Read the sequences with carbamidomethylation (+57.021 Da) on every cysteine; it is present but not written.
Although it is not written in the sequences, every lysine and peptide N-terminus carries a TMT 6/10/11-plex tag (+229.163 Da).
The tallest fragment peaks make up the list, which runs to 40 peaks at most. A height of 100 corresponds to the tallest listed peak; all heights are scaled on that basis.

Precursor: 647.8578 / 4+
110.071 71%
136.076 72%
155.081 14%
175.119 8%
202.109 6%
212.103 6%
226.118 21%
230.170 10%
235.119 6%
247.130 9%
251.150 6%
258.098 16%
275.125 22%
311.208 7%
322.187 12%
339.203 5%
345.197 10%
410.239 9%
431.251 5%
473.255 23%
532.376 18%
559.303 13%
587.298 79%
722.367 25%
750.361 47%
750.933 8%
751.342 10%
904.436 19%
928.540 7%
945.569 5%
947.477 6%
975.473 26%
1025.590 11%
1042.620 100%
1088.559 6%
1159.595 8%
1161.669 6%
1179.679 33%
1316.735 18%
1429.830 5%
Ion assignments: 175.119 (y1); 532.376 (y2); 945.569 (y6); 1042.620 (y7); 1179.679 (y8); 1316.735 (y9); 1429.830 (y10); 750.933 (y11^2); 345.197 (b1); 473.255 (b2); 587.298 (b3); 750.361 (b4); 904.436 (b6); 975.473 (b7); 1088.559 (b8); 1159.595 (b9); 928.540 (y6-NH3); 1025.590 (y7-NH3); 1161.669 (y8-H2O); 559.303 (a3); 722.367 (a4); 947.477 (a7); 155.081 (internal PG); 212.103 (internal PN); 226.118 (internal PGA); 235.119 (internal HP); 247.130 (internal HH-CO); 251.150 (internal IH); 275.125 (internal HH); 322.187 (internal AIH); 339.203 (internal PGAI); 410.239 (internal PGAIA); 110.071 (imm. H); 136.076 (imm. Y); 230.170 (intact tag)
Best match: DQNYPGAIAIHHPNVAEKR
Chance of being right: 0.99
Calculated mass: 2587.4025 Da | Mass error: -0.2 ppm | Protein match: Protease 1 (P15636) | Protein's organism: Achromobacter lyticus | Neutral mass: 2587.402 Da | Stretches of unproven order: P5-G6, N14-E17

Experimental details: The sample was sourced from Homo sapiens. Sample conditions: material: lysate mix of HEK293, K-562, HepG2 cells and placenta; method: kinobeads pull-down, TMT labelled. Enzymatic digestion was performed using trypsin.